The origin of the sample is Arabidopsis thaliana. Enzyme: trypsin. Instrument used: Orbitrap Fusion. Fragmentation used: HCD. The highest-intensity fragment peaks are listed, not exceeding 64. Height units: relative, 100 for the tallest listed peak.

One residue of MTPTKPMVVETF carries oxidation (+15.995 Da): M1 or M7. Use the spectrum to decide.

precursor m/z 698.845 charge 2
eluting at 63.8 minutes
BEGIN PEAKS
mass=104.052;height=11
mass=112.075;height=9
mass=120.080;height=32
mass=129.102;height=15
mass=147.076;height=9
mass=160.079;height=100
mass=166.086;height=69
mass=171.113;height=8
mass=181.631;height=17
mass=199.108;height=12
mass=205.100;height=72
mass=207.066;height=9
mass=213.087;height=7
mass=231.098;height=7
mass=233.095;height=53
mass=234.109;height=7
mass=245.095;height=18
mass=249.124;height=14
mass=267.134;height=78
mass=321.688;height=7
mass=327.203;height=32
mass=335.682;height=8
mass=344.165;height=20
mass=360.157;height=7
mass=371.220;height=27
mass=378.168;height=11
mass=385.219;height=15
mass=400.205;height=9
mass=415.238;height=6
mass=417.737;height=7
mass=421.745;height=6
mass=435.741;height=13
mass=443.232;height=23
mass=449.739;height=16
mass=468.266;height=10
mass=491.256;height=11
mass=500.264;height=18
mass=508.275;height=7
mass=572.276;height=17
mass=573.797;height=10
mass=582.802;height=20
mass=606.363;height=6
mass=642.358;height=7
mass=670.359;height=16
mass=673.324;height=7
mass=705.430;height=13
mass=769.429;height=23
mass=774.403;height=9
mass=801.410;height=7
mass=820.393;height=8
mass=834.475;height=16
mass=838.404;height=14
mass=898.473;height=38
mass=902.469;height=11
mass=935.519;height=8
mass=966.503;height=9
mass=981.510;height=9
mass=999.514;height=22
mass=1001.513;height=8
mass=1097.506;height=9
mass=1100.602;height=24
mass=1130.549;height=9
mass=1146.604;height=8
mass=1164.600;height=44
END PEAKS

b2 at 233.095, y10^2 at 582.802 and y10 at 1164.600 will fit M7 but will not fit M1. MTPTKPM[Oxidation]VVETF, modified at M7.

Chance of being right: 0.99
Annotated peaks: 267.134 is y2, 205.100 is a2, 166.086 is y1, 233.095 is b2, 1164.600 is y10, 327.203 is PTK internal, 120.080 is imm F, 1100.602 is y10-CH4SO, 443.232 is PM[Oxidation]VV internal, 344.165 is PM[Oxidation]V internal, 582.802 is y10^2, 572.276 is PM[Oxidation]VVE internal, 670.359 is PTKPM[Oxidation]V internal, 838.404 is y7, 249.124 is y2-H2O, 104.052 is imm M, 378.168 is y3-H2O, 573.797 is y10-H2O^2, 774.403 is y7-CH4SO, 966.503 is y8, 1130.549 is b10, 1146.604 is y10-H2O, 820.393 is y7-H2O, 1001.513 is b9, 673.324 is PM[Oxidation]VVET internal